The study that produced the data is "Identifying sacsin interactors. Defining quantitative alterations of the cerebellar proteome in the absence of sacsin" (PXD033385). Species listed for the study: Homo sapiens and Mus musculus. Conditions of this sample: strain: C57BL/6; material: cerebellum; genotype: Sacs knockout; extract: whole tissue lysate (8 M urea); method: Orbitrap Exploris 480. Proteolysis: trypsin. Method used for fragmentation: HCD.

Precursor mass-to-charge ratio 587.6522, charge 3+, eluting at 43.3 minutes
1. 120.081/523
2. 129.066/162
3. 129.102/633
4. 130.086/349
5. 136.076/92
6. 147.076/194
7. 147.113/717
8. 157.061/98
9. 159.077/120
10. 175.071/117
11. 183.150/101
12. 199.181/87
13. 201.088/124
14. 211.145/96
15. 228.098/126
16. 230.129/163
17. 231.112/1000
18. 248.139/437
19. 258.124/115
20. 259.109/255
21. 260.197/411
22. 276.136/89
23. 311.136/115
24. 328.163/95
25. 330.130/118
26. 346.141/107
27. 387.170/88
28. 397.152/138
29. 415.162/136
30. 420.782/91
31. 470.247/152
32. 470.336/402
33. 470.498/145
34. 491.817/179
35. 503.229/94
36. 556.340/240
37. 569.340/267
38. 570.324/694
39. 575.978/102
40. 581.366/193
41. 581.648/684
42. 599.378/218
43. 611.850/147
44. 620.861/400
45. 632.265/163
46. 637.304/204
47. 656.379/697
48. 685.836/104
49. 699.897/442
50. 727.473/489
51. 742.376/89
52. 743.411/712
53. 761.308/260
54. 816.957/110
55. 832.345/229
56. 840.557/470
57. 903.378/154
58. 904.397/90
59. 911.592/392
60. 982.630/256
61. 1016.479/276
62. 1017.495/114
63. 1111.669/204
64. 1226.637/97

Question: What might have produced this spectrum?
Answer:
- QFSSAEEAALKEPIIK	99%

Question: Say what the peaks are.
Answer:
y1: 147.113
y14++: 743.411
y12++: 656.379
prec-H2O+++: 581.648
y1-H2O: 129.102
immonium F: 120.081
y6: 727.473
y7: 840.557
y13++: 699.897
a2: 248.139
y2: 260.197
y4: 470.336
y11++: 620.861
y8: 911.592
y1-NH3: 130.086
b10-H2O: 1016.479
b7-H2O: 761.308
y9: 982.630
b2-NH3: 259.109
y10++: 556.340
b8-H2O: 832.345
y5: 599.378
y10: 1111.669
b12-H2O++: 637.304
SS-CO internal: 147.076
y5-H2O: 581.366
y9++: 491.817
b6-H2O: 632.265
b9-H2O: 903.378
y11-H2O++: 611.850
AE internal: 201.088
SA internal: 159.077
AEE internal: 330.130
SS internal: 175.071
b2-H2O: 258.124
b3-NH3: 346.141
b13-H2O++: 685.836
PI-CO internal: 183.150
SS-H2O internal: 157.061
PI internal: 211.145
b5-H2O: 503.229
y7++: 420.782
b2: 276.136
b14-H2O++: 742.376

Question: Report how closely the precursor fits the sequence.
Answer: Referenced to the computed m/z of 587.6525, the error is -0.5 ppm.

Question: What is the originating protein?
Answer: Methylcrotonoyl-CoA carboxylase beta chain, mitochondrial (Mccc2, Q3ULD5, Mus musculus), residues 496 to 511.

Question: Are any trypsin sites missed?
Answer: Missed cleavages: 1; C-terminal to K11.

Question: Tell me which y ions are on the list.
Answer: y1, y2, y4, y5, y6, y7, y8, y9, y10, y11, y12, y13 and y14.